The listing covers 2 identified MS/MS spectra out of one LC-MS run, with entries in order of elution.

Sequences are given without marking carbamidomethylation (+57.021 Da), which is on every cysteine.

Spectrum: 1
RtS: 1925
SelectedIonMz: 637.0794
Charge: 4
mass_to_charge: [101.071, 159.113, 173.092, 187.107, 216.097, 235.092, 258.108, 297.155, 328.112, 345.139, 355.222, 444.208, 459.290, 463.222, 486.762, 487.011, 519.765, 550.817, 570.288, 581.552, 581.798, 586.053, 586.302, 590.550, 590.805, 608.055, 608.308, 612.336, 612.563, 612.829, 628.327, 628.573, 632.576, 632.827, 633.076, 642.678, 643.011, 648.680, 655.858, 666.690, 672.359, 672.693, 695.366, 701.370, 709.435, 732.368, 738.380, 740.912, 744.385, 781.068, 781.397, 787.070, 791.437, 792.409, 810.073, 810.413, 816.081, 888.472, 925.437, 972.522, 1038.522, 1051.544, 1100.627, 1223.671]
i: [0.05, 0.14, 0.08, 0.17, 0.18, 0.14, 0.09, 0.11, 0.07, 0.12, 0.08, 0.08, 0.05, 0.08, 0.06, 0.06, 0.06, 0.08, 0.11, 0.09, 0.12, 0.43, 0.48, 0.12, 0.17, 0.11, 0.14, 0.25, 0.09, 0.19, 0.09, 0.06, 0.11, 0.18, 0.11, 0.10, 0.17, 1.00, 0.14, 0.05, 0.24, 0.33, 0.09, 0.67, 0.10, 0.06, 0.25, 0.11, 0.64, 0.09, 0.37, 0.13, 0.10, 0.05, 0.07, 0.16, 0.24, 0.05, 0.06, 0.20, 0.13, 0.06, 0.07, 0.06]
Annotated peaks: {"y4": 459.290, "y6 +HL": 709.435, "y6^2": 355.222, "y12": 1223.671, "y12^2": 612.336, "y13^2 +S": 655.858, "y15^2 +GI": 740.912, "y16^2 +T": 791.437, "y18^2 +GH": 888.472, "y20^2 +PA": 972.522, "y20^3": 648.680, "y21^3 +A": 672.359, "y22^2 +S": 1051.544, "y22^3": 701.370, "y23^3 +E": 744.385, "y24^3 +Q": 787.070, "y24^4": 590.550, "y25^3 +S": 816.081, "b2 +VS": 187.107, "b4 +QE": 444.208, "b3-H2O": 297.155, "a2": 159.113, "p-H2O^4": 632.576, "p-NH3^4": 632.827, "SQ internal": 216.097, "QE internal": 258.108, "SQE internal": 345.139, "immonium Q": 101.071, "y24^4 13C": 590.805, "p-NH3^4 13C": 633.076, "y21^3 13C": 672.693}
Likeliest peptide: VSQESAPAGHTGISPSSSGVHLIQAK [0.99]
Precursor mass error: -1.9 ppm

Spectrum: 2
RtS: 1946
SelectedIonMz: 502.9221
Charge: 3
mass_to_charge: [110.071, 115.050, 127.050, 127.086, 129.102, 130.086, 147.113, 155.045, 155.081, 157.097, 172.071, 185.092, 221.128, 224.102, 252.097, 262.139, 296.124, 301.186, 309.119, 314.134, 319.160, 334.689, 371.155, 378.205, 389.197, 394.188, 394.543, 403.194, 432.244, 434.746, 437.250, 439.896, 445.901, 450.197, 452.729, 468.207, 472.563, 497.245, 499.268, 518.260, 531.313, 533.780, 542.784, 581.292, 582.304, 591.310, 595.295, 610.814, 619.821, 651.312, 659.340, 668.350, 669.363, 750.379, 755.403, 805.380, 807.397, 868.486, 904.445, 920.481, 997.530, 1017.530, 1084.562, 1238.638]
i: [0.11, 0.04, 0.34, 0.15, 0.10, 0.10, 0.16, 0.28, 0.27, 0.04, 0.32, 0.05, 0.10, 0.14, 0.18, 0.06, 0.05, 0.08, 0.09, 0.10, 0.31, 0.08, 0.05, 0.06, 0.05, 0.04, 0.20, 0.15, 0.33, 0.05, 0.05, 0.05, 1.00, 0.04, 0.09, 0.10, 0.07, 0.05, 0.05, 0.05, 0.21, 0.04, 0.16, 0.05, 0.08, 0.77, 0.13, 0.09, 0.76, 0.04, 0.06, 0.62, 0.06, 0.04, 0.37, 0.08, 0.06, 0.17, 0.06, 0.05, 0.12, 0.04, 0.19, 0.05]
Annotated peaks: {"y1 +K": 147.113, "y2 +D": 262.139, "y3 +G": 319.160, "y4 +I": 432.244, "y5 +V": 531.313, "y6^2 +H": 334.689, "y7 +S": 755.403, "y7^2": 378.205, "y8 +I": 868.486, "y8^2": 434.746, "y9 +E": 997.530, "y9^2": 499.268, "y10 +S": 1084.562, "y10^2": 542.784, "y11^2 +P": 591.310, "y12 +G": 1238.638, "y12^2": 619.821, "y13^2 +P": 668.350, "y13^3": 445.901, "b2 +GN": 172.071, "y1-H2O": 129.102, "y1-NH3": 130.086, "y10-H2O^2": 533.780, "y11-H2O^2": 582.304, "y12-H2O^2": 610.814, "y13-H2O^2": 659.340, "b2-NH3": 155.045, "b3-NH3": 252.097, "b4-NH3": 309.119, "p-NH3^3": 497.245, "PG-CO internal": 127.086, "PG internal": 155.081, "PS-CO internal": 157.097, "PS internal": 185.092, "PSE-H2O internal": 296.124, "PSE internal": 314.134, "GPSE internal": 371.155, "ISHV internal": 437.250, "PGPSE internal": 468.207, "PGPSEI internal": 581.292, "PSEISH internal": 651.312, "immonium H": 110.071}
Likeliest peptide: GNPGPSEISHVIGDK [0.99]
Precursor mass error: -2.0 ppm

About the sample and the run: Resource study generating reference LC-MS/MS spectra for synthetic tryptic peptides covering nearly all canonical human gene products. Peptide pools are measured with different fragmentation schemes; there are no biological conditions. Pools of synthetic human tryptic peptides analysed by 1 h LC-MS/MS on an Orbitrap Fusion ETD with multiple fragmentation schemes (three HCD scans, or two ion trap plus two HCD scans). Sample conditions: run type: standard. Precursor fragmentation: HCD. Source: synthetic peptides.